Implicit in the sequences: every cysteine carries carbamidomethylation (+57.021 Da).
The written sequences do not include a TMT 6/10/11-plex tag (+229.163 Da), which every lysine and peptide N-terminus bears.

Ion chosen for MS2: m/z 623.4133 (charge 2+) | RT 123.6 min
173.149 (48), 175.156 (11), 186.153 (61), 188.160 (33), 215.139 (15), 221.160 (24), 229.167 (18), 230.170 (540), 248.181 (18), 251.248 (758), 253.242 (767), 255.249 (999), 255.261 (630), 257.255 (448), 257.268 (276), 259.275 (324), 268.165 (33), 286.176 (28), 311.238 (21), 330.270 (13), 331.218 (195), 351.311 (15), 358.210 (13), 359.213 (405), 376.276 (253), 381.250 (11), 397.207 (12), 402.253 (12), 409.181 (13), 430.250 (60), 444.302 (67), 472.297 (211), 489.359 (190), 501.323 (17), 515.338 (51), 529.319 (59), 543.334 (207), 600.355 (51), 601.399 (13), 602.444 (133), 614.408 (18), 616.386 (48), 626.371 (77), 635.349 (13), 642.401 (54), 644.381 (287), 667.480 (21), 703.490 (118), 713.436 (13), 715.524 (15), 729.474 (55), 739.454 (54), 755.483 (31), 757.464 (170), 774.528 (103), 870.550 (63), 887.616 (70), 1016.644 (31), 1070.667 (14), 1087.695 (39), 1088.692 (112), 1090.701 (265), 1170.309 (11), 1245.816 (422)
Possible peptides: {"ELATILK": "low", "ELATLLK": "low"}
Leucine and isoleucine cannot be told apart here.
Precursor neutral mass: 1244.812 Da
Peaks accounted for (best match):
230.170  whole tag
1245.816  precursor+
359.213  b1+
644.381  b4+
376.276  y1+
472.297  b2+
543.334  b3+
331.218  a1+
489.359  y2+
757.464  b5+
602.444  y3+
703.490  y4+
774.528  y5+
626.371  b4-H2O+
887.616  y6+
870.550  b6+
729.474  a5+
739.454  b5-H2O+
515.338  a3+
616.386  a4+
268.165  internal LAT-H2O
286.176  internal LAT
614.408  precursor-H2O++
Another precursor seems to contribute: EAVLLLK, 2+, precursor 622.42. Ions: b2+ 430.250, b3+ 529.319, b4+ 642.401, y4+ 715.524, b5+ 755.483

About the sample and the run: The analysed material came from Cyprinodon variegatus. The sample: run type: fraction series; material: liver; sex: male; TMT mix: 5 ethinyl estradiol 100 ng/L pools and 5 solvent control (DMSO) pools; time: 7 days exposure. The sample was digested using trypsin. These spectra were measured on LTQ Orbitrap Elite.